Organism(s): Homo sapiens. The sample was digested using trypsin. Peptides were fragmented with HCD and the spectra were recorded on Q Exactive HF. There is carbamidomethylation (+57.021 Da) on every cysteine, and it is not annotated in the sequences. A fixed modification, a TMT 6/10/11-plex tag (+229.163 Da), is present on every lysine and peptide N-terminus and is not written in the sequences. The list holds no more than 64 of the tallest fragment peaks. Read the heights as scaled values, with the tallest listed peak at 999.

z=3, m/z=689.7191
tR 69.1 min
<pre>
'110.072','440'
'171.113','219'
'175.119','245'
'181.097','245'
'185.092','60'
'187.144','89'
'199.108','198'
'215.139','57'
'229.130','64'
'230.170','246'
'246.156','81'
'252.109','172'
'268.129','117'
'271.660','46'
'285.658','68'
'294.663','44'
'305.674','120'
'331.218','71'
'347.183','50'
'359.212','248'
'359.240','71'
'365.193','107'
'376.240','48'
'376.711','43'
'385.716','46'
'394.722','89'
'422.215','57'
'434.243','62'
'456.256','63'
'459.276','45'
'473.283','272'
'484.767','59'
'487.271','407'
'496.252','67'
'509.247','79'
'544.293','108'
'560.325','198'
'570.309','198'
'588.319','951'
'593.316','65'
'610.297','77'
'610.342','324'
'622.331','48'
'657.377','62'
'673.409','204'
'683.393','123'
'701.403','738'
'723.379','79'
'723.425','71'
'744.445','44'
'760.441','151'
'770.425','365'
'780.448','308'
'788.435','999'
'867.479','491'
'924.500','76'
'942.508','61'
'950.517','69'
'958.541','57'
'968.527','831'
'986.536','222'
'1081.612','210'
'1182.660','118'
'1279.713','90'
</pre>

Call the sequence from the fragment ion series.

The precursor at m/z 689.7191, charge 3+, has a neutral mass of 2066.135 Da.

y fragments, read from the C-terminus, starting with one water and one proton (19.018):
y1 175.119: +156.101 = R
y2 246.156: +71.037 = A
y3 359.240: +113.084 = L/I
y4 473.283: +114.043 = N
y5 610.342: +137.059 = H
y6 723.425: +113.083 = L/I
y7 780.448: +57.023 = G
y8 867.479: +87.031 = S
y9 968.527: +101.048 = T
y10 1081.612: +113.085 = L/I
y11 1182.660: +101.048 = T
y12 1279.713: +97.053 = P
Mass difference, last y ion to MH+: 787.43 = an unassigned stretch

b ions in order from the N-terminus, measured from a proton (1.007):
b1 359.212: +358.205 = E with the terminal +229.16
b2 487.271: +128.059 = Q
b3 588.319: +101.048 = T
b4 701.403: +113.084 = L/I
b5 788.435: +87.032 = S
b7 986.536: +198.101 = a gap, perhaps P + T

The assignment is EQTLSPTITSGLHNIAR, and calculation gives its mass as 2066.132 Da. The masses do not tell L from I, so that choice is not read from the ladders.

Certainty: firm, 99%
Assignments: [(110.072, "Imm-H"), (171.113, "internal GL"), (175.119, "y1"), (181.097, "internal PT-18"), (185.092, "internal SP"), (187.144, "internal TL-28"), (199.108, "internal PT"), (215.139, "internal TL"), (229.130, "y2-17"), (230.170, "cleaved tag"), (246.156, "y2"), (252.109, "internal HN"), (305.674, "y5^2"), (331.218, "a1"), (359.212, "b1"), (359.240, "y3"), (365.193, "internal LHN"), (422.215, "internal GLHN"), (434.243, "y8^2"), (456.256, "y4-17"), (459.276, "a2"), (473.283, "y4"), (484.767, "y9^2"), (487.271, "b2"), (560.325, "a3"), (570.309, "b3-18"), (588.319, "b3"), (593.316, "y5-17"), (610.342, "y5"), (673.409, "a4"), (683.393, "b4-18"), (701.403, "b4"), (723.425, "y6"), (760.441, "a5"), (770.425, "b5-18"), (780.448, "y7"), (788.435, "b5"), (867.479, "y8"), (950.517, "y9-18"), (958.541, "a7"), (968.527, "y9"), (986.536, "b7"), (1081.612, "y10"), (1182.660, "y11"), (1279.713, "y12")]